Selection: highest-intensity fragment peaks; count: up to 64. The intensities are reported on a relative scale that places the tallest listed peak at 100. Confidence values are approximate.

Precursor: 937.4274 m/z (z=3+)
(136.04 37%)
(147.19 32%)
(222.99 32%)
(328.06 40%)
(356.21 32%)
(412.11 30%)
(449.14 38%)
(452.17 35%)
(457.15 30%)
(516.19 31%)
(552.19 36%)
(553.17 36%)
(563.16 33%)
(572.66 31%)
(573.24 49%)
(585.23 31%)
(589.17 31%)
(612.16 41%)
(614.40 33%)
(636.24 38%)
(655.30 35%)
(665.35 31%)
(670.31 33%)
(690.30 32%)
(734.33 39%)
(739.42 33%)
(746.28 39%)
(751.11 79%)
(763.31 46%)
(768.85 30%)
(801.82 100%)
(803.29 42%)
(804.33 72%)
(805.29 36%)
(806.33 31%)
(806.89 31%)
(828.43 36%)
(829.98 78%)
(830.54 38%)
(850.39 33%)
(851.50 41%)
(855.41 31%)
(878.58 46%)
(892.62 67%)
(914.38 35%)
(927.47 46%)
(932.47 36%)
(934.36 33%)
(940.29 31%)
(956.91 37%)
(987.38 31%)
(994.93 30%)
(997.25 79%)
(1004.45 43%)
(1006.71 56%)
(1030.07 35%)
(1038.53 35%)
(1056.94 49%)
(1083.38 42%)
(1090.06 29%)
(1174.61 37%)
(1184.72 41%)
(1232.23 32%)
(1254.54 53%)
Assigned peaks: y1 147.19 | y7 804.33 | y9 1004.45 | y11 1254.54 | y23²⁺ 1232.23 | b4 449.14 | b9 1038.53 | b19-H2O²⁺ 994.93 | immonium Y 136.04 | y7 iso1 805.29
First choice: VTFTPETDFSGSSSISYTVADDNNQK
How sure: 0.90
Also possible: none close
Mods: none
Monoisotopic mass: 2809.2566 Da
Precursor mass error: +1.3 ppm
Intensity explained: 16%
Backbone bonds with an ion: 7 of 25
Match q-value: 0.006
Residues the ladder does not order: V1-F3, P5-F9, S10-I15, S16-Y17, T18-V19, A20-Q25

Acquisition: Species: Trichodesmium erythraeum IMS101. Sample details: strain: IMS101. Cleaved with trypsin. Data acquired on Orbitrap Fusion. The fragment scans are low resolution (about ±0.5 m/z).